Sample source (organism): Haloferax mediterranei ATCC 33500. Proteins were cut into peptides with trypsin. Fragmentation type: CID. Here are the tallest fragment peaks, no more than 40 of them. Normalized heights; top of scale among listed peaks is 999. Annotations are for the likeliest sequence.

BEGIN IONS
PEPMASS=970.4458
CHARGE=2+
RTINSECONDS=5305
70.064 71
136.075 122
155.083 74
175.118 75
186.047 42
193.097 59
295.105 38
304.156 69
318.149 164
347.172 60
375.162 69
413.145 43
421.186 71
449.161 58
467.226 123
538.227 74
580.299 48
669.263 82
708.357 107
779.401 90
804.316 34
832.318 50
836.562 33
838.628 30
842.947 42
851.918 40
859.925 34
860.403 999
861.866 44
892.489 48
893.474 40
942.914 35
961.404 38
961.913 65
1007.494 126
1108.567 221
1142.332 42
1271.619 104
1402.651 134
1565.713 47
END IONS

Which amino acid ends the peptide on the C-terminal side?
R, arginine.

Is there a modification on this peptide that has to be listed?
Modifications to report: none.

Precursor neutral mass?
It comes to 1938.877 Da, via (m/z − 1.00728) × 2.

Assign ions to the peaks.
P immonium: 70.064
Y immonium: 136.075
y1: 175.118
a2: 193.097
y2: 304.156
b3: 318.149
a4: 347.172
b4: 375.162
y3: 467.226
b5: 538.227
y4: 580.299
b6: 669.263
y5: 708.357
y6: 779.401
b7: 832.318
y14++: 860.403
y7: 892.489
prec-NH3++: 961.913
y8: 1007.494
y9: 1108.567
y10: 1271.619
y11: 1402.651
y12: 1565.713

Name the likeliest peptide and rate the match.
* GYPGYMYTDLAQLYER [99%]

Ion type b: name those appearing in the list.
b3, b4, b5, b6 and b7.

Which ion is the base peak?
You are looking at y14++ at m/z 860.403, which corresponds to the last 14 residues (PGYMYTDLAQLYER), charge 2+.

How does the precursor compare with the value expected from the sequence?
Theory gives m/z 970.4484; the error is then -2.7 ppm.